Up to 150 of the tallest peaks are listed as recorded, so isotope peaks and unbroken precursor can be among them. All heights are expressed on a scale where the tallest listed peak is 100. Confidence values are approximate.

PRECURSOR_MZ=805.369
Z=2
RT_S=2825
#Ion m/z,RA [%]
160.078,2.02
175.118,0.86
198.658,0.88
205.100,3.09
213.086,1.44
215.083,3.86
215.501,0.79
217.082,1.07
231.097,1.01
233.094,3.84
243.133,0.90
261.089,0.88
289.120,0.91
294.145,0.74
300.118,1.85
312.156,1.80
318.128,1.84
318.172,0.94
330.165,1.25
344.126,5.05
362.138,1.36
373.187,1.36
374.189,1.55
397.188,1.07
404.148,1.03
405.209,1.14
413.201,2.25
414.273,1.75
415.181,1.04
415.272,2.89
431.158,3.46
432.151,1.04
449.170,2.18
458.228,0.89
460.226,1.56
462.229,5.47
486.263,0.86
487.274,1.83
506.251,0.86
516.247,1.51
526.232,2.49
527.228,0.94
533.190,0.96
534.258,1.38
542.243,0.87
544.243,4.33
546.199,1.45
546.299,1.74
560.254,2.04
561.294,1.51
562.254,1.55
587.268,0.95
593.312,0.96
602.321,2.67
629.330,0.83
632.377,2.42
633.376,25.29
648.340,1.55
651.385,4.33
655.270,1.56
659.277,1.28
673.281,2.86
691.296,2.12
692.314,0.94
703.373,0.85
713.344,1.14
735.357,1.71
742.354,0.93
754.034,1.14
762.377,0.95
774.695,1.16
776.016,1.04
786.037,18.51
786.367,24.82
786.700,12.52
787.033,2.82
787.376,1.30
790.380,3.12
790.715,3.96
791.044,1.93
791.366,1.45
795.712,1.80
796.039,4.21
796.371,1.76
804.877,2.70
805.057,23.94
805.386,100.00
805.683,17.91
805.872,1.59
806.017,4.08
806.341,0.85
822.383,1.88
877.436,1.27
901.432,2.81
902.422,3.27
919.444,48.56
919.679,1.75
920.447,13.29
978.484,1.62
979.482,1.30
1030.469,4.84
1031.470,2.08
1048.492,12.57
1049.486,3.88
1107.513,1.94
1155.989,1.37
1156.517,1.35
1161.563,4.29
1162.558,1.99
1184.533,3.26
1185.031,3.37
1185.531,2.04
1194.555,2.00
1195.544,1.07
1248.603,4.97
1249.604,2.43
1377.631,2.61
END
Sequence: MTESLEPSSSVGSNGK (very strong, 99%)
Modified residues: none | Formula: C64H108N18O28S | Calculated mass: 1608.7301 Da | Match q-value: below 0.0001
Ions assigned: y(3) at 318.172, y(4) at 405.209, y(5) at 462.229, y(6) at 561.294, y(7) at 648.340, y(8) at 735.357, y(9) at 822.383, y(10) at 919.444, y(10)^2 at 460.226, y(11) at 1048.492, y(12) at 1161.563, y(13) at 1248.603, y(14) at 1377.631, b(2) at 233.094, b(3) at 362.138, b(4) at 449.170, b(5) at 562.254, b(6) at 691.296, y(10)-H2O at 901.432, y(10)-NH3 at 902.422, y(11)-H2O at 1030.469, b(2)-H2O at 215.083, b(3)-H2O at 344.126, b(4)-H2O at 431.158, b(5)-H2O at 544.243, b(6)-H2O at 673.281, a(2) at 205.100, a(5) at 534.258, p-H2O^2 at 796.371, TE-H2O internal at 213.086, ES internal at 217.082, TE internal at 231.097, LE internal at 243.133, TES-H2O internal at 300.118, ESL-H2O internal at 312.156, TES internal at 318.128, ESL internal at 330.165, y(10) M+1 at 920.447, y(11)-H2O M+1 at 1031.470, y(11) M+1 at 1049.486, y(12) M+1 at 1162.558, y(13) M+1 at 1249.604
Looks chimeric with: DDLASETSSTPGTATR (2+, m/z 804.87): y(1) at 175.118, b(4) at 415.181, y(6) at 602.321, y(7) at 703.373, y(9) at 877.436, y(10) at 978.484, y(12) at 1194.555

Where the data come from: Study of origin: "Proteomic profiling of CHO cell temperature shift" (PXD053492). The sample under study is from Cricetulus griseus. Digestion enzyme: trypsin. Instrument = Orbitrap Eclipse; fragmentation = HCD.